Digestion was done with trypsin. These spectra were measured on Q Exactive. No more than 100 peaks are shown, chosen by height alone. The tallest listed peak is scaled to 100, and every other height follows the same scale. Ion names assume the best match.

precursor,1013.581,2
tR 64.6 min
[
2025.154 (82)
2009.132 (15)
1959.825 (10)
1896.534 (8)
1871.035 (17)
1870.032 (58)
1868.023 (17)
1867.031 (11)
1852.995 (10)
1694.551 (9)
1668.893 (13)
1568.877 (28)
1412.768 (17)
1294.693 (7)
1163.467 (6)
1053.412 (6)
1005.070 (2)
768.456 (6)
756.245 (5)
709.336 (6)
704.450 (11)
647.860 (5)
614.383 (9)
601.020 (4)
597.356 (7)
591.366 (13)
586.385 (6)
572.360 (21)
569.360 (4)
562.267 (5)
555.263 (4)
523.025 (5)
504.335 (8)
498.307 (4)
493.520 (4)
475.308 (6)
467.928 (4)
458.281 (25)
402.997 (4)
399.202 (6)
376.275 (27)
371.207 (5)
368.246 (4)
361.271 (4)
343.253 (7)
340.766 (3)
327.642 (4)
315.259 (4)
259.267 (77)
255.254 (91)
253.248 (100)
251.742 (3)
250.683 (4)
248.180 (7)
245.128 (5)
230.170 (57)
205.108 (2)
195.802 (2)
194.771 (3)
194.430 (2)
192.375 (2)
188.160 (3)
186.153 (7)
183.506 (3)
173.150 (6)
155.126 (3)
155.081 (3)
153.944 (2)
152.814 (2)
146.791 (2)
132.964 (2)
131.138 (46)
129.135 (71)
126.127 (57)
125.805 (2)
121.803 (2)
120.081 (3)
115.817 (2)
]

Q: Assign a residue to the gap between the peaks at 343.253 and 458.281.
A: Here the gap is 115.028, a match for aspartate (D) with its residue mass of 115.027.

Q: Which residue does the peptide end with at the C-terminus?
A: K = lysine.

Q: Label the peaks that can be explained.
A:
y_1 376.275
y_3 504.335
y_4 591.366
y_5 704.450
y_11 1412.768
y_12 1568.877
b_1 343.253
b_2 458.281
b_3 614.383
b_5 768.456
b_3-17 597.356
a_1 315.259
a_3 586.385
precursor-17^2+ 1005.070
immonium F 120.081
cleaved tag 230.170
reporter ion 126.127
reporter ion 129.135
reporter ion 131.138

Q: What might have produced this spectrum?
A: (tmt)-LDRPGPFYFISGAK(tmt)
Confidence: confident, 99%

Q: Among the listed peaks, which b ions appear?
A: b1, b2, b3 and b5.